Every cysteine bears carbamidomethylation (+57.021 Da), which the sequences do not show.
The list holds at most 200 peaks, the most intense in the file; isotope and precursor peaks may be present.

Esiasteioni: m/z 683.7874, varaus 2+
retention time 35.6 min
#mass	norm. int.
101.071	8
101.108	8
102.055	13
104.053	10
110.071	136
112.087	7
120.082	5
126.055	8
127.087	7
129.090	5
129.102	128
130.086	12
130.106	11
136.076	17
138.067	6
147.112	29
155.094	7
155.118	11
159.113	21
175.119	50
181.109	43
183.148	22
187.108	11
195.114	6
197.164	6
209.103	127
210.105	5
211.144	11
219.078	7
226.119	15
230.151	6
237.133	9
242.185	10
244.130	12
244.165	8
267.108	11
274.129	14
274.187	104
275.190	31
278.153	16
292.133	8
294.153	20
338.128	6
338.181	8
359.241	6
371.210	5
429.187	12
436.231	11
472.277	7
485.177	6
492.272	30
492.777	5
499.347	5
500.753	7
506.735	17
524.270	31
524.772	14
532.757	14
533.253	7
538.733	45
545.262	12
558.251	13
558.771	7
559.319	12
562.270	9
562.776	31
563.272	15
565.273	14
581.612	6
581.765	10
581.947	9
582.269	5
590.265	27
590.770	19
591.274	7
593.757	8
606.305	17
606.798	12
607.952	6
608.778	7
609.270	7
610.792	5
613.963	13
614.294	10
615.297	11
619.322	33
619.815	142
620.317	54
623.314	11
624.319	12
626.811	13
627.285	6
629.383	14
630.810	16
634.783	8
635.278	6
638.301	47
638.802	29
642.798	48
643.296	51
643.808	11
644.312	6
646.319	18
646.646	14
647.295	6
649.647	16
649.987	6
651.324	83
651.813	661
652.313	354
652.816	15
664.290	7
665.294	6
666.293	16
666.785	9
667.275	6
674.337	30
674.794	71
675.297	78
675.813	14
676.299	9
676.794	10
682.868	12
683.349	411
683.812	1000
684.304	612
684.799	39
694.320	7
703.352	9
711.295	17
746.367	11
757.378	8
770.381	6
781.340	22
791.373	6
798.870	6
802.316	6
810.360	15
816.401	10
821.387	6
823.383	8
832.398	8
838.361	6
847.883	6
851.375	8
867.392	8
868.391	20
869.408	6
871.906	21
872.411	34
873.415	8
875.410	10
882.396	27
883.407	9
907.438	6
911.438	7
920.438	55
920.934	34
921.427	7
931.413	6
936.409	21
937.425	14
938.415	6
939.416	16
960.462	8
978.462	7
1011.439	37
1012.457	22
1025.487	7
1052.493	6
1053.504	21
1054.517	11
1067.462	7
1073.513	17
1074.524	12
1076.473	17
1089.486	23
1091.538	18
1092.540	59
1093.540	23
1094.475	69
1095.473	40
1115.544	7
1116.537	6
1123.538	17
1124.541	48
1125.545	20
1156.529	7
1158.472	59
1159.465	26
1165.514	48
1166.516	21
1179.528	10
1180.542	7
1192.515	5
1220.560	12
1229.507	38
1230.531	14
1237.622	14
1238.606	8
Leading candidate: HAM[+15.9949]ETSEEFNR
Certainty: confident, 99%
Calculated monoisotopic mass: 1365.5619 Da | Intensity explained: 12% | Neutral mass: 1365.560 Da
Fragment assignments: {"110.071": "imm H", "209.103": "b2", "1094.475": "y9-64", "1158.472": "y9", "175.119": "y1", "1165.514": "y10-64", "181.109": "a2", "1095.473": "y9-64 M+1", "1229.507": "y10", "1011.439": "y8", "882.396": "y7", "781.340": "y6", "1166.516": "y10-64 M+1", "565.273": "y4", "102.055": "imm E", "436.231": "y3", "104.053": "imm M", "883.407": "y7 M+1", "112.087": "imm R-17", "694.320": "y5", "485.177": "b4", "338.128": "b3-18", "210.105": "b2 M+1", "120.082": "imm F"}

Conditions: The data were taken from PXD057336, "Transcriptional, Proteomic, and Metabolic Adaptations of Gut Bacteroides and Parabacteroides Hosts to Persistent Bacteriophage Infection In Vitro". Protease for the digest: trypsin. Instrument: Orbitrap Exploris 480; fragmentation: HCD.